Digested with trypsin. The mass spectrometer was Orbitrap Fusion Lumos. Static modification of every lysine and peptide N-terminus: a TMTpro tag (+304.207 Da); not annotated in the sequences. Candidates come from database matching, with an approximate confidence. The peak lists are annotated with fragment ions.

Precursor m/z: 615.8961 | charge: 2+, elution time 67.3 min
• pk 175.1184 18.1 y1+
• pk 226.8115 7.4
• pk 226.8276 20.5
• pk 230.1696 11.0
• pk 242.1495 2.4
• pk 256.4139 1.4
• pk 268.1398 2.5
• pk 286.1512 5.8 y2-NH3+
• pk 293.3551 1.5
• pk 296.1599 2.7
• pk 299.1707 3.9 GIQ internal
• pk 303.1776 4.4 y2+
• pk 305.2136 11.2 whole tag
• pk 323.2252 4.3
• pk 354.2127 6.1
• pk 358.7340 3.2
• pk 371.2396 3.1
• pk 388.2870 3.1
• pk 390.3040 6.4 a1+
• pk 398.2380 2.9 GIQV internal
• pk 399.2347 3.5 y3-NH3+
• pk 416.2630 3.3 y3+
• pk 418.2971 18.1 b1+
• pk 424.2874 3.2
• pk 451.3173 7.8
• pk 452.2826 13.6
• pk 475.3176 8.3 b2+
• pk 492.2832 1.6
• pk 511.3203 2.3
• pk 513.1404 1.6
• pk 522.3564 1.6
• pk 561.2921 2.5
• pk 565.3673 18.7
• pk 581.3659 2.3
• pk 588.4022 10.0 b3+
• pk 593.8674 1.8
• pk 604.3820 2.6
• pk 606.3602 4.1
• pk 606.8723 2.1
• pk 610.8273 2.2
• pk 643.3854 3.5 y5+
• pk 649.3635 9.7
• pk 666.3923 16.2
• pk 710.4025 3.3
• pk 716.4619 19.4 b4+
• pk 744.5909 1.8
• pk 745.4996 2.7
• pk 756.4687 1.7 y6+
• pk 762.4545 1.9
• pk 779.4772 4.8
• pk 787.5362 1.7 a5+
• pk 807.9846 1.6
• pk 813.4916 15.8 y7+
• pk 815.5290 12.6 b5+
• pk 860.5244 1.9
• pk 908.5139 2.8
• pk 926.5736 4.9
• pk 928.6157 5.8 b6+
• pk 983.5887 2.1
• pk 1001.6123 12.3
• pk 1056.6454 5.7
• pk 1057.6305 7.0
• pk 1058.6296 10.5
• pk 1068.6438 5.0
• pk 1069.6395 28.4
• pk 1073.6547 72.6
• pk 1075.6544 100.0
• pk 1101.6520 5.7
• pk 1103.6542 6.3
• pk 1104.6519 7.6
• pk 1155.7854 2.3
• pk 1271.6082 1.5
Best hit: IGIQVLQR
Confidence: 99%
Not ruled out: nothing close
Modifications: only the fixed ones | Calculated mass: 1229.7780 Da | Error: -0.3 ppm | Matched intensity: 26% | Cleavages seen: 7 of 7 | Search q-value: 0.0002 | Measured neutral mass: 1229.778 Da
Probable co-eluting peptide: FLPPTPVR (2+), giving y3+ 371.24, b2+ 565.37, y6+ 666.39, y7+ 779.48, b7+ 1056.65